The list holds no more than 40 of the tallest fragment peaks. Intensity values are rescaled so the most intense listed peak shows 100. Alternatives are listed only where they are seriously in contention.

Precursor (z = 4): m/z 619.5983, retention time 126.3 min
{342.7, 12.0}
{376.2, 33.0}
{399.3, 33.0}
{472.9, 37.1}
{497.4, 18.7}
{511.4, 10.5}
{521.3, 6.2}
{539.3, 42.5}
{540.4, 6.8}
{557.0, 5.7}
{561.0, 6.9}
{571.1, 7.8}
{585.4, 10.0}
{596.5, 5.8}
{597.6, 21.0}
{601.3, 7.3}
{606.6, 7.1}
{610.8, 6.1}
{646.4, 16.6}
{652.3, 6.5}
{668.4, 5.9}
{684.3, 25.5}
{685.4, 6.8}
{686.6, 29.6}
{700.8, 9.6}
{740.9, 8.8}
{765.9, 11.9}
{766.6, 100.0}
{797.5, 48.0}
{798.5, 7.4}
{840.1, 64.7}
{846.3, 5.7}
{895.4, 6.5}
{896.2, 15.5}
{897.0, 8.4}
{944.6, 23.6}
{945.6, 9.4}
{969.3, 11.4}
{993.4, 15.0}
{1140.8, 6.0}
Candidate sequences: {"[TMT6plex]-LNQVIFPVSYNDK[Acetyl]FYK[TMT6plex]": "almost certain, 99%"}
Modifications: a TMT 6/10/11-plex tag on the N-terminus, acetylation on K13 and a TMT 6/10/11-plex tag on K16; Formula: C113[13C]8H181N23[15N]2O30; Share of listed intensity explained: 69%; Cleavages seen: 8 of 15; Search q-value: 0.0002; Protein: N-alpha-acetyltransferase 50 (NAA50, Q9GZZ1); Protein positions: 22-37
Peak assignments:
{342.7, 12.0} (b4^2)
{376.2, 33.0} (y1)
{399.3, 33.0} (b5^2)
{472.9, 37.1} (?)
{497.4, 18.7} (?)
{511.4, 10.5} (y10^3)
{521.3, 6.2} (?)
{539.3, 42.5} (y2)
{540.4, 6.8} (y2 isotope)
{557.0, 5.7} (?)
{561.0, 6.9} (?)
{571.1, 7.8} (b8^2)
{585.4, 10.0} (b3)
{596.5, 5.8} (?)
{597.6, 21.0} (?)
{601.3, 7.3} (?)
{606.6, 7.1} (?)
{610.8, 6.1} (?)
{646.4, 16.6} (?)
{652.3, 6.5} (?)
{668.4, 5.9} (?)
{684.3, 25.5} (b4)
{685.4, 6.8} (b4 isotope)
{686.6, 29.6} (y3)
{700.8, 9.6} (?)
{740.9, 8.8} (?)
{765.9, 11.9} (?)
{766.6, 100.0} (y10^2)
{797.5, 48.0} (b5)
{798.5, 7.4} (b5 isotope)
{840.1, 64.7} (y11^2)
{846.3, 5.7} (?)
{895.4, 6.5} (b13^2)
{896.2, 15.5} (?)
{897.0, 8.4} (?)
{944.6, 23.6} (b6)
{945.6, 9.4} (b6 isotope)
{969.3, 11.4} (b14^2)
{993.4, 15.0} (?)
{1140.8, 6.0} (b8)

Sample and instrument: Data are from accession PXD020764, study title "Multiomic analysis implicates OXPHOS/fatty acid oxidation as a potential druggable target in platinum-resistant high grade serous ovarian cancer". Derived from Homo sapiens. Sample conditions: material: cells; health: high grade serous ovarian cancer; extract: acetyl-lysine peptide enrichment (acetylome); multiplexed conditions: cell line pairs (platinum-sensitive and resistant), carboplatin 8 h, 24 h or vehicle, plus bridge channel. Enzyme used for proteolysis: trypsin. Fragmentation was carried out by CID, with Orbitrap Fusion as the instrument. Fragment m/z values are accurate only to about 0.5.